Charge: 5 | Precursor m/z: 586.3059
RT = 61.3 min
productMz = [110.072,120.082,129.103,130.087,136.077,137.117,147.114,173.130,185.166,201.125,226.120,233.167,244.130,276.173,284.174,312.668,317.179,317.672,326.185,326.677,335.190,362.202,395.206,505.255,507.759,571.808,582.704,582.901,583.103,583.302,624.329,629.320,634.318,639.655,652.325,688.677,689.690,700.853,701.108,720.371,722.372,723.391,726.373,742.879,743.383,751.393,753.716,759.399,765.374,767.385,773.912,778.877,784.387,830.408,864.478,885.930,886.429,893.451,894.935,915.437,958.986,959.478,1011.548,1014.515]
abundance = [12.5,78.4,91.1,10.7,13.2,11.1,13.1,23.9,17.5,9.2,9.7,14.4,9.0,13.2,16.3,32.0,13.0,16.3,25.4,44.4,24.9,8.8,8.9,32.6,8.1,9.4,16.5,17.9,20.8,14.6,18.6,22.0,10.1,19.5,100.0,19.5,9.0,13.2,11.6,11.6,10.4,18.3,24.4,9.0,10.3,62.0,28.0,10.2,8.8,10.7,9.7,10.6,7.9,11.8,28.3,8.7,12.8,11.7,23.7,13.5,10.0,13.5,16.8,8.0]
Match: SRGFGFVLFKESESVDKVMDQKEHK
Est. probability: 0.99
Formula: C130H203N35O40S
Matched intensity: 76%
Source protein: Heterogeneous nuclear ribonucleoprotein D0 (HNRNPD, Q14103)
Measured neutral mass: 2926.493 Da
Fragment ions:
  110.072 imm. H
  120.082 imm. F
  129.103 y1-H2O+
  130.087 y1-NH3+
  147.114 y1+
  244.130 int. DK
  276.173 int. FK
  284.174 y2+
  326.185 y5-H2O++
  326.677 y5-NH3++
  335.190 y5++
  395.206 y3-H2O+
  505.255 b5+
  507.759 y8++
  571.808 y9++
  582.704 parent-H2O^5
  582.901 parent-NH3^5
  583.103 parent-NH3^5 isotope
  583.302 parent-NH3^5 2nd isotope
  624.329 a6+
  629.320 y10++
  634.318 b6-H2O+
  639.655 y16+++
  652.325 b6+
  688.677 y17+++
  722.372 y12++
  726.373 y18+++
  742.879 b13++
  743.383 b13++ isotope
  751.393 b7+
  753.716 b20+++
  759.399 y19+++
  830.408 y14++
  864.478 b8+
  885.930 y15-H2O++
  886.429 y15-H2O++ isotope
  893.451 b16++
  894.935 y15++
  915.437 y7+
  958.986 y16++
  1011.548 b9+
  1014.515 y8+

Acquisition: Source species: Homo sapiens. Sample conditions: extract: whole proteome; method: triplex SILAC (light/medium/heavy), basic reversed-phase fractionation, Q Exactive; silac mix: light DMSO, medium lenalidomide 1 uM, heavy lenalidomide 10 uM; fraction: 20. The digest was prepared with trypsin. For these spectra the fragmentation method was HCD.